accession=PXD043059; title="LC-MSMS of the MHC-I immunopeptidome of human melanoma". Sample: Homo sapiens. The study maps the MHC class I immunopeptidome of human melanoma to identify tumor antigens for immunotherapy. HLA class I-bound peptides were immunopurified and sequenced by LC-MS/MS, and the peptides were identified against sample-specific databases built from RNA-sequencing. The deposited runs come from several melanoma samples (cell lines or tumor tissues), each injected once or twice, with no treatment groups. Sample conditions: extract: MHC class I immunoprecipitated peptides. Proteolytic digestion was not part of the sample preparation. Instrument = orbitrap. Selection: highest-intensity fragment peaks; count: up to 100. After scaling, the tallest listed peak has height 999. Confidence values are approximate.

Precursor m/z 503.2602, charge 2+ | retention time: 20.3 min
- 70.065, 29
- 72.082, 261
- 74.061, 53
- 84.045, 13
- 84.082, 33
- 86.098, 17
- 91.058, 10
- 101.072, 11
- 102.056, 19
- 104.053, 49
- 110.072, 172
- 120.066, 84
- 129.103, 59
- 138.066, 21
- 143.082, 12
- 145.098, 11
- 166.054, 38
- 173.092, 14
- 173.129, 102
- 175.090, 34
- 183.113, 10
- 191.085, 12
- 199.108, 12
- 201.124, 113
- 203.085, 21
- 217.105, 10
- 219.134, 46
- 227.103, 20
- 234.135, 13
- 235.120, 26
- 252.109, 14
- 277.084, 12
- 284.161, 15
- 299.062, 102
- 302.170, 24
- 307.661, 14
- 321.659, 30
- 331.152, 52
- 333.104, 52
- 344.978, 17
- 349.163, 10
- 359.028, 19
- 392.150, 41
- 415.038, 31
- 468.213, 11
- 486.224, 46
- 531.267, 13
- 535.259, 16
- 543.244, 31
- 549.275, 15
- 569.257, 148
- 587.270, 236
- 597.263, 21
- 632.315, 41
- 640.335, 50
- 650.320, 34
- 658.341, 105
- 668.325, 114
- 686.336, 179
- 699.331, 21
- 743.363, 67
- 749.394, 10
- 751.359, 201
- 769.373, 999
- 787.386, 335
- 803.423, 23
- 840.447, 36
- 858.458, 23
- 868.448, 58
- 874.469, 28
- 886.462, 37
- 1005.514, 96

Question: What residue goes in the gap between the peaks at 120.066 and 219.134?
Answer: Observed difference: 99.068. Matching residue: valine (V). Residue mass: 99.068.

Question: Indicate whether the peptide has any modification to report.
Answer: No, nothing to report.

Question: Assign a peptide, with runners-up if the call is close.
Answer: HPNHTVTVT (confident, 99%)

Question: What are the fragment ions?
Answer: 120.07 y1; 219.13 y2; 868.45 y8; 235.12 b2; 349.16 b3; 486.22 b4; 587.27 b5; 686.34 b6; 787.39 b7; 886.46 b8; 102.06 y1-H2O; 201.12 y2-H2O; 302.17 y3-H2O; 217.11 b2-H2O; 331.15 b3-H2O; 468.21 b4-H2O; 569.26 b5-H2O; 668.33 b6-H2O; 769.37 b7-H2O; 658.34 a6; 858.46 a8; 1005.51 precursor; 252.11 int. NH; 70.07 imm P; 72.08 imm V; 74.06 imm T; 110.07 imm H

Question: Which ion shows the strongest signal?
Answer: The peak at m/z 769.373 belongs to b7-H2O, i.e. the first 7 residues (HPNHTVT), charge 1+ after loss of water.

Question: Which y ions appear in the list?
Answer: y1, y2 and y8.